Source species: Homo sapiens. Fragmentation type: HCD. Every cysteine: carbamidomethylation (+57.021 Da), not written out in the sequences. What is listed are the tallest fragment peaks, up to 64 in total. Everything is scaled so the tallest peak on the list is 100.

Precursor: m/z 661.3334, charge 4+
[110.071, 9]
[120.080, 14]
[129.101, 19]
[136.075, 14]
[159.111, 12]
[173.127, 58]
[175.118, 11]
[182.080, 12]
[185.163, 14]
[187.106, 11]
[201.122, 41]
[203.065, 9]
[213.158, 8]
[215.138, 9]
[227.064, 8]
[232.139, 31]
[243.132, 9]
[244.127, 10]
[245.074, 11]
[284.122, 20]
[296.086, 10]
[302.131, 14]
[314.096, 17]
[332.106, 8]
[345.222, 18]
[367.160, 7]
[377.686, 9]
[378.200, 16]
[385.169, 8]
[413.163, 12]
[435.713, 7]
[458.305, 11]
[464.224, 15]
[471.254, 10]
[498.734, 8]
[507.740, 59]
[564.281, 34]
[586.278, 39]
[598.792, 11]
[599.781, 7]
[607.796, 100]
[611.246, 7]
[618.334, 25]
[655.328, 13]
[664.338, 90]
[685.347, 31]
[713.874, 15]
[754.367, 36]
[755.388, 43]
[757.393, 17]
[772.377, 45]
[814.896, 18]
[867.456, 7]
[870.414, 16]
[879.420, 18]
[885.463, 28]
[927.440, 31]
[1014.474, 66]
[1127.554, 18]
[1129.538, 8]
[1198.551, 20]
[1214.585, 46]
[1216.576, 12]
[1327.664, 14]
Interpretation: KDGVADVSIEDSVISLSGDHCIIGR - 99%
Modified residues: only the fixed ones
Chemical formula: C110H184N32O41S
Calculated monoisotopic mass: 2641.3017 Da
Precursor error: +1.0 ppm
Protein: Superoxide dismutase [Cu-Zn] (SOD1, P00441)
Species: Homo sapiens
Marked peaks: {"110.071": "imm(H)", "159.111": "internal VS-CO", "173.127": "internal SI-CO", "175.118": "y1", "185.163": "internal VI-CO", "187.106": "internal VS", "201.122": "internal SI", "203.065": "internal DS", "213.158": "internal VI", "215.138": "internal IE-CO", "227.064": "internal ED-H2O", "232.139": "y2", "243.132": "internal IE", "244.127": "b2", "245.074": "internal ED", "284.122": "b3-NH3", "302.131": "internal DVS", "314.096": "internal EDS-H2O", "332.106": "internal EDS", "345.222": "y3", "377.686": "b8-H2O++", "378.200": "y6++", "435.713": "y7++", "458.305": "y4", "464.224": "y8++", "471.254": "b5", "498.734": "y9-H2O++", "507.740": "y9++", "564.281": "y10++", "586.278": "b6", "598.792": "y11-H2O++", "599.781": "b12-H2O++", "607.796": "y11++", "618.334": "y5", "655.328": "y12-H2O++", "664.338": "y12++", "685.347": "b7", "713.874": "y13++", "754.367": "b8-H2O", "755.388": "y6", "757.393": "y14++", "772.377": "b8", "814.896": "y15++", "867.456": "b9-H2O", "870.414": "y7", "879.420": "y16++", "885.463": "b9", "927.440": "y8", "1014.474": "y9", "1127.554": "y10", "1129.538": "b11", "1198.551": "b12-H2O", "1214.585": "y11", "1327.664": "y12"}